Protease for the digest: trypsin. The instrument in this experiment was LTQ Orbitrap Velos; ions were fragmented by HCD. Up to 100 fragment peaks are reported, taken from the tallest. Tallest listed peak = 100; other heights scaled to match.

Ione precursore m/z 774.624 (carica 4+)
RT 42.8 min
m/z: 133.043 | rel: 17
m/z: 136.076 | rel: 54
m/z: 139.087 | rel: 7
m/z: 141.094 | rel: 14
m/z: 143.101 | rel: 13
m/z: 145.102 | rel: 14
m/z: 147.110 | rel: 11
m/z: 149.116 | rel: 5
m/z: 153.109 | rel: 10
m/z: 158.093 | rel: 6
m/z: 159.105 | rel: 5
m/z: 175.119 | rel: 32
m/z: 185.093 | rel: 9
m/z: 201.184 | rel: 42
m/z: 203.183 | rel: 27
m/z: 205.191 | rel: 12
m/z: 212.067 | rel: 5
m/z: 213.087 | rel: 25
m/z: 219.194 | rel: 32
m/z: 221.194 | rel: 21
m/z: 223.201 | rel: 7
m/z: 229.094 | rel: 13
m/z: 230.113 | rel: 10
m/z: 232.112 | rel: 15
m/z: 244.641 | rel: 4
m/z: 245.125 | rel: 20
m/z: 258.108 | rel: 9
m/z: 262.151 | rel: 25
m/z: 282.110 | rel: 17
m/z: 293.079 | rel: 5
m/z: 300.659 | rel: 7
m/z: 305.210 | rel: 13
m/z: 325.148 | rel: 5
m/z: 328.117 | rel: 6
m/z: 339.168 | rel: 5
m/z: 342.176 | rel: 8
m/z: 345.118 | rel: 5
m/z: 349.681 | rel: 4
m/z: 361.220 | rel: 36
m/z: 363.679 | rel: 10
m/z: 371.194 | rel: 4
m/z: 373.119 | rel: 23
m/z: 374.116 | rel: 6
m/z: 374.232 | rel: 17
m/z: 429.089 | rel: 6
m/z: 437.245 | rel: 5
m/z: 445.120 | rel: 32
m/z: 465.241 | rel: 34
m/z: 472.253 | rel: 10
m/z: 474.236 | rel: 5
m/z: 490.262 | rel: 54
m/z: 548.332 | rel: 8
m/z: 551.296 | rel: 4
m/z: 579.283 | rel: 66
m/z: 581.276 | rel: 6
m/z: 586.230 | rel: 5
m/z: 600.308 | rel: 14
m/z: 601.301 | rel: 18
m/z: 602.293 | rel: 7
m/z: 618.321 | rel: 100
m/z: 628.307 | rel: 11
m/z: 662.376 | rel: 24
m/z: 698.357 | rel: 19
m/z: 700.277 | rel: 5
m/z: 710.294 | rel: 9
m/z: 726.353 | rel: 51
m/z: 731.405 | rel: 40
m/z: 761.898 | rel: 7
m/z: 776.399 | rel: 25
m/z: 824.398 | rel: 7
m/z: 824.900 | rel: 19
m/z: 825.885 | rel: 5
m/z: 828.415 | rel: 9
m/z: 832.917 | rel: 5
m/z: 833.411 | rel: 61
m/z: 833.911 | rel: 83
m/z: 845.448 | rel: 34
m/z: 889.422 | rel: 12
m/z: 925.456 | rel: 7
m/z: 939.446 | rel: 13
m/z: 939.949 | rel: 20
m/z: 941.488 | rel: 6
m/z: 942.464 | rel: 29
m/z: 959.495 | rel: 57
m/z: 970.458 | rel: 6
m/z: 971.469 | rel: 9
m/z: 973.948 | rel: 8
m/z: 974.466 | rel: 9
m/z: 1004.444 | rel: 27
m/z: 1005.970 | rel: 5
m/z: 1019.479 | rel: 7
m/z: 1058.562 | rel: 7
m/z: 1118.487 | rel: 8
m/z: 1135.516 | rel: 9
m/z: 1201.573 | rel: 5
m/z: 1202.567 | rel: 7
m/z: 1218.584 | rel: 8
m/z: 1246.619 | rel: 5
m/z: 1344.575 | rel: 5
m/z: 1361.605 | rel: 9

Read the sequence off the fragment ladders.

Precursor at m/z 774.624 and 4+, hence neutral mass 3094.467 Da.

Reading from the C-terminal end, the y series starts at water plus a proton (19.018):
y1 175.119: +156.101 = R
y2 262.151: +87.032 = S
y3 361.220: +99.069 = V
y4 490.262: +129.042 = E
y5 618.321: +128.059 = Q
y6 731.405: +113.084 = L/I
y7 845.448: +114.043 = N
y8 959.495: +114.047 = N
y9 1058.562: +99.067 = V
y10 1218.584: +160.022 = C(+57.02)
Mass difference, last y ion to MH+: 1876.89 = a stretch of undetermined residues

b series from the N-terminal end, starting value H+ (1.007):
b1 465.241: +464.234 = C(+57.02) with the terminal +304.21
b2 579.283: +114.042 = N
b3 726.353: +147.070 = F
b4 889.422: +163.069 = Y
b5 1004.444: +115.022 = D
b6 1118.487: +114.043 = N

Joining the ladders at b 1118.487 and y 1218.584: 759.41 = a stretch of undetermined residues

From these steps alone: [+304.2054]-C[+57.0215]NFYDN[gap 759.41]C[+57.0215]VNNLQEVSR. Mass does not tell L from I, so L stands for either.

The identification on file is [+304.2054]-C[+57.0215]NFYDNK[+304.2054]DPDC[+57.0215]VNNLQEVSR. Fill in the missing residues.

K[+304.2054]DPD weighs 759.407, for the gap of 759.41.
The whole peptide comes to 3094.470 Da, against 3094.467 measured.

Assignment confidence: almost certain
Ion assignments: {"y1 +R": 175.119, "y2 +S": 262.151, "y3 +V": 361.220, "y4 +E": 490.262, "y5 +Q": 618.321, "y6 +L": 731.405, "y7 +N": 845.448, "y8 +N": 959.495, "y9 +V": 1058.562, "y10 +C[+57.0215]": 1218.584, "b1 +[+304.2054]-C[+57.0215]": 465.241, "b2 +N": 579.283, "b3 +F": 726.353, "b4 +Y": 889.422, "b5 +D": 1004.444, "b6 +N": 1118.487, "b8(2+) +K[+304.2054]D": 833.411, "b10(2+) +PD": 939.446, "b11(2+) +C[+57.0215]": 1019.479, "y1-NH3": 158.093, "y2-NH3": 245.125, "y4-H2O": 472.253, "y5-H2O": 600.308, "y5-NH3": 601.301, "y5-H2O(2+)": 300.659, "y7-NH3": 828.415, "y8-H2O": 941.488, "y8-NH3": 942.464, "y10-NH3": 1201.573, "b8-H2O(2+)": 824.398, "b8-NH3(2+)": 824.900, "a1": 437.245, "a2": 551.296, "a3": 698.357, "int DP-CO": 185.093, "int DP": 213.087, "int NN": 229.094, "int QE-CO": 230.113, "int QE": 258.108, "int DPD": 328.117, "int NNL": 342.176, "int LQE": 371.194, "int PDC[+57.0215]": 373.119, "int K[+304.2054]D": 548.332, "int PDC[+57.0215]VN": 586.230, "int DNK[+304.2054]": 662.376, "int PDC[+57.0215]VNN": 700.277, "imm C(cam)": 133.043, "imm Y": 136.076, "whole tag": 305.210, "int PDC[+57.0215]+i": 374.116, "b8(2+)+i": 833.911, "b10(2+)+i": 939.949}